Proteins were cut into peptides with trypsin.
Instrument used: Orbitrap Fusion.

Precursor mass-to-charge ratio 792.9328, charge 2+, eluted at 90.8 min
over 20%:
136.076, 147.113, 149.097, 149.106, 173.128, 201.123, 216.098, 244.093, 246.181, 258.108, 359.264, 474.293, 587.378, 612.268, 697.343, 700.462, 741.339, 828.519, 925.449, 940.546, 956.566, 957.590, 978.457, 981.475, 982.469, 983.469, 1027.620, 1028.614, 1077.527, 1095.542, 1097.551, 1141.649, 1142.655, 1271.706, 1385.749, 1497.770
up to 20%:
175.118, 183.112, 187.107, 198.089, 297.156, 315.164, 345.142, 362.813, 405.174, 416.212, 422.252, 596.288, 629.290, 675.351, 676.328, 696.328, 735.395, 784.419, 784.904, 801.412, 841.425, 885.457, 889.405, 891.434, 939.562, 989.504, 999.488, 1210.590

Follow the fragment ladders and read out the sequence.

Converting the precursor at m/z 792.9328 (2+) to neutral mass gives 1583.851 Da.

y ions in order from the C-terminus, measured from water plus a proton (19.018):
y1 147.113: +128.095 = K
y2 246.181: +99.068 = V
y3 359.264: +113.083 = L/I
y4 474.293: +115.029 = D
y5 587.378: +113.085 = L/I
y6 700.462: +113.084 = L/I
y7 828.519: +128.057 = Q
y8 956.566: +128.047 = Q
y9 1027.620: +71.054 = A
y10 1141.649: +114.029 = N
From the last y ion to the intact peptide (MH+): 443.21 = an unread stretch

b fragments, read from the N-terminus, starting with one proton (1.007):
b2 201.123: +200.116 = a gap (could be L/I + S, or T + V, in either order)
b3 315.164: +114.041 = N
b? 629.290: +314.126 = a gap (could be Q + W, in either order)

Given the precursor mass, the b ion at 315.164 and the y ion at 1141.649 break bonds that are 129.05 apart: E

Together the steps give [200.116 Da]NENAQQLLDLVK, with each open stretch written as its mass. L = Leu or Ile.

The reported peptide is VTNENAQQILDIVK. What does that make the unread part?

200.116: VT, 200.116 by calculation
Whole peptide: calculated 1583.852 Da, measured 1583.851.

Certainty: confident, 99%
Peaks accounted for: y1 = 147.113, a2 = 173.128, b2-18 = 183.112, b2 = 201.123, y2 = 246.181, b3-18 = 297.156, b3 = 315.164, internal TNE = 345.142, y3 = 359.264, y4 = 474.293, y5 = 587.378, b6-17 = 612.268, b6 = 629.290, y6 = 700.462, prec-17(2+) = 784.419, y7 = 828.519, y8-17 = 939.562, y8 = 956.566, b9-17 = 981.475, y9 = 1027.620, y10 = 1141.649